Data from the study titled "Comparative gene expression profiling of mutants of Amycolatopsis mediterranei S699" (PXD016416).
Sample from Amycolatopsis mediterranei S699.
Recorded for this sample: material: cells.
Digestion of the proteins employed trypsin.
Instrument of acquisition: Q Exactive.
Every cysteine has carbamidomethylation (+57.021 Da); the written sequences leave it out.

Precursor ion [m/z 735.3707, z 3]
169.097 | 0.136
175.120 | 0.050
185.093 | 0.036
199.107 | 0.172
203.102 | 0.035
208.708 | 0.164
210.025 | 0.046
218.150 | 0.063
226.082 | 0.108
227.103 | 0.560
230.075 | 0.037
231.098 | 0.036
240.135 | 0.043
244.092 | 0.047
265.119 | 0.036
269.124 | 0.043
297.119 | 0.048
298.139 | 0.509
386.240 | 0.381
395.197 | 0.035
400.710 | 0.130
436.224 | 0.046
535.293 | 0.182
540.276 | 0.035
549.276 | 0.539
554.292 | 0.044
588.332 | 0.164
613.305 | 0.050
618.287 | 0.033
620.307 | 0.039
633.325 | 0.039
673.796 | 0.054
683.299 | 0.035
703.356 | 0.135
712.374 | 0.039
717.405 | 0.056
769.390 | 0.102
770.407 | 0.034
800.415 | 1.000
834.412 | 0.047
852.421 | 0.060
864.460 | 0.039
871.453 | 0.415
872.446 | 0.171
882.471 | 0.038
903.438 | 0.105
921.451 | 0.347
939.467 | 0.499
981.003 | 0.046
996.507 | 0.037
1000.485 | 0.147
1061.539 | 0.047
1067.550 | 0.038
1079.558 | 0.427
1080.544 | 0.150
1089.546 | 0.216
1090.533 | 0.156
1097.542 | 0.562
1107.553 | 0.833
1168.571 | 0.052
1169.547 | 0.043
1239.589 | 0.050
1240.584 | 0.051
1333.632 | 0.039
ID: ENAAARPAASPAPEAPDTTPAAK
Reliability: secure
Mods: none
Elemental formula: C93H150N28O34
Calculated mass: 2203.0869 Da
Error: +1.5 ppm
Bonds covered: 13 of 22
Species: Amycolatopsis mediterranei
Interpreted peaks: 800.415 y8; 1107.553 b12; 1097.542 y11; 227.103 int. PE; 549.276 y11²⁺; 298.139 int. APE; 939.467 b10; 1079.558 a12; 871.453 y9; 386.240 y4; 921.451 b10-H2O; 1089.546 b12-H2O; 199.107 int. TP; 588.332 y6; 1090.533 b12-NH3; 1000.485 y10; 169.097 int. PA; 703.356 y7; 400.710 y8²⁺; 226.082 b2-H2O; 218.150 y2; 852.421 b9; 1168.571 y12; 613.305 b6; 297.119 b3-H2O; 244.092 b2; 834.412 b9-H2O; 981.003 y21²⁺; 436.224 y9²⁺; 240.135 int. PAA; 633.325 y13²⁺; 1333.632 b14; 185.093 int. SP; 203.102 int. TT; 540.276 y11-H2O²⁺